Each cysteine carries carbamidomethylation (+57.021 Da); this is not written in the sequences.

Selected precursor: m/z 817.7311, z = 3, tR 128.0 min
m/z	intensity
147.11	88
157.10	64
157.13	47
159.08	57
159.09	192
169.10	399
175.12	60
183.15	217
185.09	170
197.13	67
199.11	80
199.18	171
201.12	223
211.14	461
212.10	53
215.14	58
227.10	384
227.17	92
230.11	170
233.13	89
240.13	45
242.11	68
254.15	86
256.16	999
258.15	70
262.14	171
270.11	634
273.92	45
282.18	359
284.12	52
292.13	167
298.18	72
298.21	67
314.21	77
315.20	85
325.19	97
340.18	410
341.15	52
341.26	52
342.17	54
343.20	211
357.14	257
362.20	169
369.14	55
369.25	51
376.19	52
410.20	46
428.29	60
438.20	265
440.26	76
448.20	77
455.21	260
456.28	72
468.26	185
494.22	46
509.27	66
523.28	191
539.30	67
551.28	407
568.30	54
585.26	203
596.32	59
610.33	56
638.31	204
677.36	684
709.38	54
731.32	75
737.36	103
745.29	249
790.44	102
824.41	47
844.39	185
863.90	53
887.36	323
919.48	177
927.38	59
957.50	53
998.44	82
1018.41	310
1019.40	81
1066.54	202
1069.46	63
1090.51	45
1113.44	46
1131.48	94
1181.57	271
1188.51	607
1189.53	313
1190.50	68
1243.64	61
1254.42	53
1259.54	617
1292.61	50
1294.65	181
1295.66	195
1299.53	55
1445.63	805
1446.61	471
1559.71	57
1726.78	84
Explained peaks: y1 (147.11); Imm-W (159.09); internal SPG (242.11); b3 (256.16); y2 (262.14); internal PGD (270.11); internal PAI (282.18); y5-H2O++ (284.12); internal LSP (298.18); internal ALL (298.21); internal LLS (314.21); internal GDPA (341.15); a4 (341.26); internal SPGD (357.14); b4 (369.25); a5 (428.29); internal PGDPA (438.20); y4 (448.20); b5 (456.28); internal PAIW (468.26); internal PAIWA (539.30); internal PGDPAI (551.28); y5 (585.26); y6 (745.29); y16++ (863.90); y8 (887.36); y19++ (998.44); y9 (1018.41); y10 (1131.48); y23-H2O++ (1181.57); y11 (1188.51); y12 (1259.54); y13 (1445.63); y16 (1726.78)
Top hit: AALLSPGDPAIWAGLMAACHADDK (0.99)
Calculated monoisotopic mass: 2450.1723 Da
Precursor error: -0.3 ppm
Source protein: Superkiller complex protein 3 (SKIC3, Q6PGP7)
Protein's organism: Homo sapiens
Order not shown by the fragments: A1-L3, P6-D8, P9-I11, A21-D22

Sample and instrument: Sampled organism(s): Homo sapiens. Experimental condition: material: primary meningeal cells; extract: tryptic digest, total proteome. The protease used was trypsin. MS instrument: Q Exactive HF.